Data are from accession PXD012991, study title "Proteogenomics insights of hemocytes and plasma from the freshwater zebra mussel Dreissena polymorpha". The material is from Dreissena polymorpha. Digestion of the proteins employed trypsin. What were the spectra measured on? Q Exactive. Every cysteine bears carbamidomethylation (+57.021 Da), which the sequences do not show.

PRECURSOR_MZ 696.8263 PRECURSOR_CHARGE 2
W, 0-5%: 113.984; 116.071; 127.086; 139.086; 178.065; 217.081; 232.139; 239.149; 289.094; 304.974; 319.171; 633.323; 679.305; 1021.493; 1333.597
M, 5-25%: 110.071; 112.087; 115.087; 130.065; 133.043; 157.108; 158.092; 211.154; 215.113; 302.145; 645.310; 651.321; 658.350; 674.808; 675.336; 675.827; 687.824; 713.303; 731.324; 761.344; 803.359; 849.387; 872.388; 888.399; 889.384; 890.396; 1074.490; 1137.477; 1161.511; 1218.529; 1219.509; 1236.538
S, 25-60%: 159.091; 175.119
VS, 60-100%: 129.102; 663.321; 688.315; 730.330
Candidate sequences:
1. RVCQADGTWSGR (prob. 99%)
PTMs: only the fixed ones
Elemental formula: C56H89N21O19S
Error: +1.2 ppm
Backbone bonds with an ion: 8 of 11
Observed mass: 1391.638 Da
Peaks accounted for: 112.09 -> Imm-R-NH3; 133.04 -> Imm-C(cam); 157.11 -> y1-H2O+; 158.09 -> y1-NH3+; 159.09 -> Imm-W; 175.12 -> y1+; 215.11 -> y2-NH3+; 232.14 -> y2+; 239.15 -> b2-NH3+; 289.09 -> internal-CQ; 302.15 -> y3-NH3+; 319.17 -> y3+; 645.31 -> y6-H2O+; 663.32 -> y6+; 687.82 -> precursor-H2O++; 688.32 -> precursor-NH3++; 713.30 -> b6-NH3+; 730.33 -> b6+; 849.39 -> y8+; 888.40 -> b8+; 1074.49 -> b9+; 1137.48 -> y10+; 1161.51 -> b10+; 1218.53 -> b11+; 1219.51 -> y11-NH3+; 1236.54 -> y11+